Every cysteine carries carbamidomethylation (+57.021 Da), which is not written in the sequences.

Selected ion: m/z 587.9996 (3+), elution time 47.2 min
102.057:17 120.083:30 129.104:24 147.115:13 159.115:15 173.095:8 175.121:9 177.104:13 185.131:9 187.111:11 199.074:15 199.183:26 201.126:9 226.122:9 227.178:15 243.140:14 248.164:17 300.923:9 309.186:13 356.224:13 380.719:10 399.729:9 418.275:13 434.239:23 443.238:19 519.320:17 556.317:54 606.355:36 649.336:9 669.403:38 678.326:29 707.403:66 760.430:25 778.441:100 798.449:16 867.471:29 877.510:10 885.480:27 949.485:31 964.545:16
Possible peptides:
1) NKAELIESVATSTGLTK	confident, 99%
PTMs: none; Elemental formula: C75H132N20O28; Mass error: +14.2 ppm; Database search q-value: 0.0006; Measured neutral mass: 1760.977 Da; Residues whose order the peaks leave open: N1-L5, G14-L15
Fragment annotation:
102.057 → imm. E
129.104 → y1-H2O
147.115 → y1
159.115 → int. SV-CO
173.095 → int. AT
187.111 → int. SV
199.183 → int. LI-CO
201.126 → y4-NH3++
226.122 → b2-NH3
227.178 → int. LI
248.164 → y2
356.224 → int. ELI
380.719 → y8-H2O++
399.729 → b7++
418.275 → y4
434.239 → b8-H2O++
519.320 → y5
556.317 → b5
606.355 → y6
669.403 → b6
707.403 → y7
760.430 → y8-H2O
778.441 → y8
798.449 → b7
867.471 → b8-H2O
877.510 → y9
885.480 → b8
964.545 → y10

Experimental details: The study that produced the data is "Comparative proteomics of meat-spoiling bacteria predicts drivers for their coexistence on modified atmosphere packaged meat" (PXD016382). Conditions of this sample: material: bacterial cells; medium: meat simulation medium; time: exponential growth phase. Peptides were produced with trypsin as the protease. For these measurements the instrument was Q Exactive HF-X and fragmentation was done by HCD.